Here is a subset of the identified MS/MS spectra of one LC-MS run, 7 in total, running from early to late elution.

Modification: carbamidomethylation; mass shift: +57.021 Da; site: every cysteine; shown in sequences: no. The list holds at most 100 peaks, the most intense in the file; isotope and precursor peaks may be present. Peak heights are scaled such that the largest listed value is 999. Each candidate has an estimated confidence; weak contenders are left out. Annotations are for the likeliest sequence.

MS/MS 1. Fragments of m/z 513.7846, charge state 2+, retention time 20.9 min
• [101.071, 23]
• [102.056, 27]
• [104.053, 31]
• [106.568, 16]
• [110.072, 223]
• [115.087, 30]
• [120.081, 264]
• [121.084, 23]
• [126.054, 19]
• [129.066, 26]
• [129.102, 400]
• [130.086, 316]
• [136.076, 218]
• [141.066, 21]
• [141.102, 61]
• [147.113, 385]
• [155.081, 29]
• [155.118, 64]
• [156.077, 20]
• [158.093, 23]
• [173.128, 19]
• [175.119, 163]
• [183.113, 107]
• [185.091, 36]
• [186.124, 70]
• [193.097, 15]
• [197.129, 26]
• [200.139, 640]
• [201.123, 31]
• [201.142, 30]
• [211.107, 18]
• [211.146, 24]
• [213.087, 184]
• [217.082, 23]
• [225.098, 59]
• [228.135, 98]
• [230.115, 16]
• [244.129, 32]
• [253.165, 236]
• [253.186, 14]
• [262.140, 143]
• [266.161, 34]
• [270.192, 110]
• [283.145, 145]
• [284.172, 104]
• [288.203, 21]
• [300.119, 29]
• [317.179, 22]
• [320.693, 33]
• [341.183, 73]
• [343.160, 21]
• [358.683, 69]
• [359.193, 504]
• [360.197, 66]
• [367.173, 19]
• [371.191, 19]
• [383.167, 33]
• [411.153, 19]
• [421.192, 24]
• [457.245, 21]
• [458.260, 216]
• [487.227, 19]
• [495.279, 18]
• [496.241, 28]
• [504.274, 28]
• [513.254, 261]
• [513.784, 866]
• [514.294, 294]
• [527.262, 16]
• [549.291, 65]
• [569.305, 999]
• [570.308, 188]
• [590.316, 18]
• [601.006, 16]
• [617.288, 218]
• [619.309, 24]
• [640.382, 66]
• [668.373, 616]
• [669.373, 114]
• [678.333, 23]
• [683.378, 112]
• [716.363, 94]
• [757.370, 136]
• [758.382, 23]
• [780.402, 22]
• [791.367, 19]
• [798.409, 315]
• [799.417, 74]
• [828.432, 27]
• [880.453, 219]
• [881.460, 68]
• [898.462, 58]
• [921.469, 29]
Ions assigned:
147.113 y_1
262.140 y_2
359.193 y_3
458.260 y_4
757.370 y_7
457.245 y_8++
270.192 b_2
569.305 b_5
668.373 b_6
880.453 b_8
129.102 y_1-H2O
130.086 y_1-NH3
244.129 y_2-H2O
341.183 y_3-H2O
253.165 b_2-NH3
640.382 a_6
513.784 p++
185.091 int. PS
197.129 int. VP
213.087 int. PD
300.119 int. PSD
496.241 int. PSDVP
360.197 y_3 isotope
570.308 b_5 isotope
669.373 b_6 isotope
881.460 b_8 isotope
Call: LRPSDVPDK
Confidence in the match: 99%
Alternative assignments: none found
Protein's organism: Homo sapiens; Observed mass: 1025.555 Da

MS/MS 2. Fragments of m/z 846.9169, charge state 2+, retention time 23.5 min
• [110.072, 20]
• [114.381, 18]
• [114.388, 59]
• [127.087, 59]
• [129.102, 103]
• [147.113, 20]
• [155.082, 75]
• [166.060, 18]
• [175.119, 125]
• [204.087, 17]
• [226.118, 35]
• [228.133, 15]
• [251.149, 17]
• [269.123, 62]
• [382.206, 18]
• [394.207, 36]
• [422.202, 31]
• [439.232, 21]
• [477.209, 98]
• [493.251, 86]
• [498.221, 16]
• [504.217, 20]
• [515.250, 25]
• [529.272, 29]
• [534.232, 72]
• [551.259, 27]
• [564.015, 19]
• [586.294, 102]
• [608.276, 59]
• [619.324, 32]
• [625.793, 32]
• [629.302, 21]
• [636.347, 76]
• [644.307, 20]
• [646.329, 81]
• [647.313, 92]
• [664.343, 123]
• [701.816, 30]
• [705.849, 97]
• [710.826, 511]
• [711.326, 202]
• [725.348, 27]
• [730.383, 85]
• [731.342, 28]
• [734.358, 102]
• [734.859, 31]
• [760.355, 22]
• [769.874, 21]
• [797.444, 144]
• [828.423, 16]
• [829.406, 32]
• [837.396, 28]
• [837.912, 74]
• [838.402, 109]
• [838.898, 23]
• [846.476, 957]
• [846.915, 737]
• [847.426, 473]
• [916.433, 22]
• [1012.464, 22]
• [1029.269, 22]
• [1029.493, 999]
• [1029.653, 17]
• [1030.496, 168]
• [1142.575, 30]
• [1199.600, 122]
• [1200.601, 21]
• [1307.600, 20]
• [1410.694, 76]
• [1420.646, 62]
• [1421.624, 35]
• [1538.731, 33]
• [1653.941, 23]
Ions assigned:
147.113 y_1
529.272 y_5
644.307 y_6
731.342 y_7
1029.493 y_11
515.250 y_11++
1142.575 y_12
551.259 b_5
664.343 b_6
129.102 y_1-H2O
1012.464 y_11-NH3
534.232 b_5-NH3
646.329 b_6-H2O
647.313 b_6-NH3
636.347 a_6
837.912 p-H2O++
838.402 p-NH3++
846.915 p++
269.123 int. NPG
110.072 immonium H
838.898 p-NH3++ isotope
1030.496 y_11 isotope
Call: ADLNHLGALGSDNPGNK
Confidence in the match: 90%
Alternative assignments: none found
Protein's organism: Homo sapiens; Observed mass: 1691.819 Da

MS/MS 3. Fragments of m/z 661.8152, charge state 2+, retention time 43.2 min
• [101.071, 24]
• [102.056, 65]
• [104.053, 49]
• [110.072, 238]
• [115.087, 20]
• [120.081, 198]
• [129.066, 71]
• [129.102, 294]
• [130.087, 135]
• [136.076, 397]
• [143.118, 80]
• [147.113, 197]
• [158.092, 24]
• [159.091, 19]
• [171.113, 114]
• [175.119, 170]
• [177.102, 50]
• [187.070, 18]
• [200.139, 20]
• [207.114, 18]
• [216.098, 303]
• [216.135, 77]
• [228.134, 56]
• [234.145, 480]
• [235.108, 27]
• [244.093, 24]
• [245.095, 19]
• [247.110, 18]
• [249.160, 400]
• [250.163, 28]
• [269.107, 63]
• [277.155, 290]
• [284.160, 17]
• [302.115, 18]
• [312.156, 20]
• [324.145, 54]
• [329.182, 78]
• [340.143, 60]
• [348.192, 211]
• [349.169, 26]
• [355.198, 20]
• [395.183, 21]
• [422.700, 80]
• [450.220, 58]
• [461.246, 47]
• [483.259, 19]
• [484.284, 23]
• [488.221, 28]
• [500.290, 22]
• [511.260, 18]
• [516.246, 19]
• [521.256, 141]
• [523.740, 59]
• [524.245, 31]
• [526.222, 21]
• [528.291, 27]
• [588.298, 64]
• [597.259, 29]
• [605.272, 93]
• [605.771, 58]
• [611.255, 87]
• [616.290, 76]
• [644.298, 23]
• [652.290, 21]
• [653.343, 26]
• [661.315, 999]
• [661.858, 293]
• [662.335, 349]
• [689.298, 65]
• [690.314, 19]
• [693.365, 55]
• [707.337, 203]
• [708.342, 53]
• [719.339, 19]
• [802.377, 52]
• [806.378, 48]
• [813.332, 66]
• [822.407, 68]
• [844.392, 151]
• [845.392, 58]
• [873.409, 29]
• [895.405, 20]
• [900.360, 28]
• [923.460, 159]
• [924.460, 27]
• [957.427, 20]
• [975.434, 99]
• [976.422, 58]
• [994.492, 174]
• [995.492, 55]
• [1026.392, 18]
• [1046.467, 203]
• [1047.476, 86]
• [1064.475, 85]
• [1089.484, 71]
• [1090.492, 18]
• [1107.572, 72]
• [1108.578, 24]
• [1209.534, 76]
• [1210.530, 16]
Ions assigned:
147.113 y_1
234.145 y_2
349.169 y_3
450.220 y_4
521.256 y_5
707.337 y_6
844.392 y_7
422.700 y_7++
975.434 y_8
488.221 y_8++
1046.467 y_9
523.740 y_9++
1209.534 y_10
605.272 y_10++
277.155 b_2
348.192 b_3
616.290 b_5
802.377 b_6
873.409 b_7
1089.484 b_9
129.102 y_1-H2O
130.087 y_1-NH3
216.135 y_2-H2O
690.314 y_6-NH3
957.427 y_8-H2O
249.160 a_2
588.298 a_5
207.114 int. YA-CO
235.108 int. YA
269.107 int. MH
324.145 int. HW
340.143 int. AMH
395.183 int. HWA
526.222 int. AMHW
104.053 immonium M
110.072 immonium H
136.076 immonium Y
159.091 immonium W
250.163 a_2 isotope
524.245 y_9++ isotope
605.771 y_10++ isotope
708.342 y_6 isotope
845.392 y_7 isotope
1047.476 y_9 isotope
1090.492 b_9 isotope
1210.530 y_10 isotope
Call: IYAMHWATDSK
Confidence in the match: 99%
Alternative assignments: none found
Protein's organism: Homo sapiens; Observed mass: 1321.616 Da

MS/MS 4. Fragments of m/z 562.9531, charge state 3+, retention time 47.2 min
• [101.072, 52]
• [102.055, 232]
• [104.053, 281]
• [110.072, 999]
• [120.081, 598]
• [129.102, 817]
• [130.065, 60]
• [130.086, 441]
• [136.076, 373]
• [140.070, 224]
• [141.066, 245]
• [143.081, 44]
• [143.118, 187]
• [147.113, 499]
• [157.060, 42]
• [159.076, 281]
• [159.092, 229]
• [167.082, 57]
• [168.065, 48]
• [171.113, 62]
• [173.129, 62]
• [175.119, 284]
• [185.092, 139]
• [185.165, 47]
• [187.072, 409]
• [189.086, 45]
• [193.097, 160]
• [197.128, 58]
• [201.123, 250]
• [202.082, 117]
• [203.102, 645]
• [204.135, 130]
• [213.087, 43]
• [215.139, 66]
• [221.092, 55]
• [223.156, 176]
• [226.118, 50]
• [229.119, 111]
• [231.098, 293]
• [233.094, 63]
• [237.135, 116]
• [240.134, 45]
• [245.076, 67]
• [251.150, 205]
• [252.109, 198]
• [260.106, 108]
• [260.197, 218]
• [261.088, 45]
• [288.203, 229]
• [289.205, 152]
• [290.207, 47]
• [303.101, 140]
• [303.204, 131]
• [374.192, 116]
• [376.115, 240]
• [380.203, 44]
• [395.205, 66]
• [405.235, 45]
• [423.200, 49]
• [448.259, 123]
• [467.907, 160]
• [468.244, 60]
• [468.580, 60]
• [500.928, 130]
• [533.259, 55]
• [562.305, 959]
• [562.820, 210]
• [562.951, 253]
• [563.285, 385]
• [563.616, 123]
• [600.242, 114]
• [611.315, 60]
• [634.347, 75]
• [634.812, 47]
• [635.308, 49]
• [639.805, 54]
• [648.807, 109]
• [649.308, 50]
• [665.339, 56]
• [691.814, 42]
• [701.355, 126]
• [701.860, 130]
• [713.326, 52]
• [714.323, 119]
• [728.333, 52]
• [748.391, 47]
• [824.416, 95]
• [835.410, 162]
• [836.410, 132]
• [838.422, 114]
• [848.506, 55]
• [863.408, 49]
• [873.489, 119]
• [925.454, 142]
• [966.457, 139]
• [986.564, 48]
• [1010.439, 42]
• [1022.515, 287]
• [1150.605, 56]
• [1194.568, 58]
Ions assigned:
147.113 y_1
260.197 y_2
448.259 y_4
634.347 y_5
838.422 y_7
925.454 y_8
1022.515 y_9
1150.605 y_10
701.355 y_12++
467.907 y_12+++
500.928 y_13+++
187.072 b_2
423.200 b_4
665.339 b_6
648.807 b_12++
714.323 b_13++
129.102 y_1-H2O
130.086 y_1-NH3
639.805 b_12-H2O++
159.076 a_2
395.205 a_4
562.951 p+++
380.203 int. HNK
102.055 immonium E
104.053 immonium M
110.072 immonium H
120.081 immonium F
159.092 immonium W
468.244 y_12+++ isotope
468.580 y_12+++ 2nd isotope
563.285 p+++ isotope
563.616 p+++ 2nd isotope
649.308 b_12++ isotope
701.860 y_12++ isotope
Call: GEVHNKPSGFWGMIK
Confidence in the match: 99%
Alternative assignments: none found
Protein's organism: Homo sapiens; Observed mass: 1685.837 Da

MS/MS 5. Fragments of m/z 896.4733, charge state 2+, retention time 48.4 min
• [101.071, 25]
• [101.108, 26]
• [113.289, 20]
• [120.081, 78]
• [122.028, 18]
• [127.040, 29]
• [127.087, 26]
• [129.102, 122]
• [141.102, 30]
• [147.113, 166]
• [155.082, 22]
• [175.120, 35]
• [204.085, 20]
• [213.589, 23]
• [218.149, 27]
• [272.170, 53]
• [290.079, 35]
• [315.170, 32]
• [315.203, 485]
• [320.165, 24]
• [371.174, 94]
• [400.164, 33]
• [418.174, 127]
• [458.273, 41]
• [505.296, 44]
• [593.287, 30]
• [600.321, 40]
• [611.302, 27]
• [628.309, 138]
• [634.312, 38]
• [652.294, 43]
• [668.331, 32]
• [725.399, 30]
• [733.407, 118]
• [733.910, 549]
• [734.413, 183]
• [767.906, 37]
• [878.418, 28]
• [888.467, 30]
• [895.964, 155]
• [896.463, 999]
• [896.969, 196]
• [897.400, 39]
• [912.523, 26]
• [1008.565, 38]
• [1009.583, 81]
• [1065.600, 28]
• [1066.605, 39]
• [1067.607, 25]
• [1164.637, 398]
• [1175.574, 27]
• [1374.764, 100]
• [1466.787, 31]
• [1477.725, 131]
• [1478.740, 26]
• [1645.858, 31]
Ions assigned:
147.113 y_1
218.149 y_2
315.203 y_3
1164.637 y_11
1374.764 y_13
767.906 y_14++
418.174 b_3
628.309 b_5
634.312 b_11++
1477.725 b_13
1645.858 b_15
129.102 y_1-H2O
400.164 b_3-H2O
101.108 a_1
600.321 a_5
290.079 int. EC
371.174 int. CPI
101.071 immonium Q
1478.740 b_13 isotope
Call: KECPIPNVQNSPIPAK
Confidence in the match: 90%
Alternative assignments: none found
Protein's organism: Homo sapiens; Observed mass: 1790.932 Da

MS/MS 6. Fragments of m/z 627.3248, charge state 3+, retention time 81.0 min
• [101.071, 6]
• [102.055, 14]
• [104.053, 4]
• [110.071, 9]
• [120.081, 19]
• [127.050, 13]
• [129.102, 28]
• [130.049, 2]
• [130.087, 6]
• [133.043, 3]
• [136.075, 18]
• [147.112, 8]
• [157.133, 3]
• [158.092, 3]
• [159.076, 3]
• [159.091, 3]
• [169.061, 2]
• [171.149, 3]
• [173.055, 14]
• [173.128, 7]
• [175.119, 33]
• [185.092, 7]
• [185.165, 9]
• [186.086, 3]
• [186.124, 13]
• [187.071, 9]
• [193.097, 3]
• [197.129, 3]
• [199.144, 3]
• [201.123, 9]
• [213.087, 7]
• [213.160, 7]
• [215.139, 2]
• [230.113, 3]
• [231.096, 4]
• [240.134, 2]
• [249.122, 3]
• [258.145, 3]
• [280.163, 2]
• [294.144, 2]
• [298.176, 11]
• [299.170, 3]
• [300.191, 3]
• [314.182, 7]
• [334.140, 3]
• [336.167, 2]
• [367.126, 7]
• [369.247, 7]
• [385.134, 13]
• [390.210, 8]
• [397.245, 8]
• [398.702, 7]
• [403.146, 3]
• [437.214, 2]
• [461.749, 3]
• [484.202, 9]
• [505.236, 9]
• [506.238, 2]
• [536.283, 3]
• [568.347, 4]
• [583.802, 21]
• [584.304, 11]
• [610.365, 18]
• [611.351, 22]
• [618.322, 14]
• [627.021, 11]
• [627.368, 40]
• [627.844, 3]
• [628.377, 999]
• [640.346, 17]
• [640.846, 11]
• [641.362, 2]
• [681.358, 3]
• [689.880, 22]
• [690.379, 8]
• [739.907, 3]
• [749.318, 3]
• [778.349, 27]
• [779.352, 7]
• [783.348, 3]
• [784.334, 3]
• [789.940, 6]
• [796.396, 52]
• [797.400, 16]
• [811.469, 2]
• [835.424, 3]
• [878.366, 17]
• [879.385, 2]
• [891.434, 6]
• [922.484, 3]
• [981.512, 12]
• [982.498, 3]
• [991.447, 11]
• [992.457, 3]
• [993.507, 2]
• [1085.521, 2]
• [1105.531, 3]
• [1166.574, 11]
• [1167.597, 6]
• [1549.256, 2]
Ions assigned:
175.119 y_1
437.214 y_3
536.283 y_4
796.396 y_6
398.702 y_6++
981.512 y_8
583.802 y_10++
640.346 y_11++
689.880 y_12++
789.940 y_14++
173.055 b_2
403.146 b_4
158.092 y_1-NH3
681.358 y_12-NH3++
385.134 b_4-H2O
484.202 b_5-H2O
299.170 int. IGQ
300.191 int. TVV
314.182 int. QGK
369.247 int. VVIG
101.071 immonium Q
102.055 immonium E
120.081 immonium F
136.075 immonium Y
584.304 y_10++ isotope
640.846 y_11++ isotope
690.379 y_12++ isotope
797.400 y_6 isotope
Call: GDETVVIGQGKPYVFDR
Confidence in the match: 99%
Alternative assignments: none found
Protein's organism: Homo sapiens; Observed mass: 1878.953 Da
Another precursor seems to contribute: ADRDQYELLCLDNTR (3+, m/z 627.96): b_2 187.071, y_3 390.210, y_4 505.236, y_5 618.322, b_6 749.318, y_6 778.349, b_7 878.366, y_7 891.434, b_8 991.447

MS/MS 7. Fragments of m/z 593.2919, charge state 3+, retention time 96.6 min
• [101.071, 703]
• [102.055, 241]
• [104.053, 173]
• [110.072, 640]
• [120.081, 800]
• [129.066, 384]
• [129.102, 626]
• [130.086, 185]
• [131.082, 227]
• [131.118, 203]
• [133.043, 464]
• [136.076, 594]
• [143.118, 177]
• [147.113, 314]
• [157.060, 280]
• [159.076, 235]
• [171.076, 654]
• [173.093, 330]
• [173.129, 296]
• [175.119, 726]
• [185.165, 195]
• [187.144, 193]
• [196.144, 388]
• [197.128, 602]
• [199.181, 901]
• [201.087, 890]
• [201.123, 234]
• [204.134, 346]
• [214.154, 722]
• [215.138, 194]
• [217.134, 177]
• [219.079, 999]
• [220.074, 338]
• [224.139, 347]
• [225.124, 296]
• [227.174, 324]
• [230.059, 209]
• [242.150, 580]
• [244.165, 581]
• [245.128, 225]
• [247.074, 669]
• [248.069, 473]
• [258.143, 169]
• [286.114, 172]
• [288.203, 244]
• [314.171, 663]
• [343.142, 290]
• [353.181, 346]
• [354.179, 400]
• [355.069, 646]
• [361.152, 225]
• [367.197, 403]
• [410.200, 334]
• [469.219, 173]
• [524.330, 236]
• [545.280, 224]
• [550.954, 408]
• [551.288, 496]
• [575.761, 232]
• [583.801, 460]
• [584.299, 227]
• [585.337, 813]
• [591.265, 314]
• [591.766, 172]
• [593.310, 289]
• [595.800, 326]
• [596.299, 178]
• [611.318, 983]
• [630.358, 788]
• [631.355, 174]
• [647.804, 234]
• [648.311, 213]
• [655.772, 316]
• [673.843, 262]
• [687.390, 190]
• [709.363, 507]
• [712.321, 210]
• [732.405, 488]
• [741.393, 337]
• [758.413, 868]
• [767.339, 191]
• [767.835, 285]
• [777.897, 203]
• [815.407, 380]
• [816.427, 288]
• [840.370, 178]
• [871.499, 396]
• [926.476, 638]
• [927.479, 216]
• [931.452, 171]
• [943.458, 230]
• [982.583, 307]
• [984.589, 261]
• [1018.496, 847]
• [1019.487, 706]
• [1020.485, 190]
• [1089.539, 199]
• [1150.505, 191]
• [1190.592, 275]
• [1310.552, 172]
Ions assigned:
175.119 y_1
585.337 y_5
732.405 y_6
926.476 y_8
1089.539 y_9
545.280 y_9++
1190.592 y_10
595.800 y_10++
673.843 y_12++
709.363 y_13++
248.069 b_2
361.152 b_3
230.059 b_2-H2O
343.142 b_3-H2O
133.043 a_1
220.074 a_2
242.150 int. IAG
258.143 int. GVT
314.171 int. ELA
102.055 immonium E
110.072 immonium H
120.081 immonium F
136.076 immonium Y
596.299 y_10++ isotope
927.479 y_8 isotope
Call: CSIAGVTYGHFPELAR
Confidence in the match: 99%
Alternative assignments: none found
Protein's organism: Homo sapiens; Observed mass: 1776.854 Da

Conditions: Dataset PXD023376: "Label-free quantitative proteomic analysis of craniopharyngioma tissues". The material is from Homo sapiens. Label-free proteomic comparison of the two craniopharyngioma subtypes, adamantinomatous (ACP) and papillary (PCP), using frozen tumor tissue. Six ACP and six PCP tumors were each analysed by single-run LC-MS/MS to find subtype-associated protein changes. The sample: material: tumor tissue; clinical group: adamantinomatous craniopharyngioma. For digestion, trypsin was used. The peptide ions were fragmented by HCD; the mass spectrometer was Q Exactive Plus.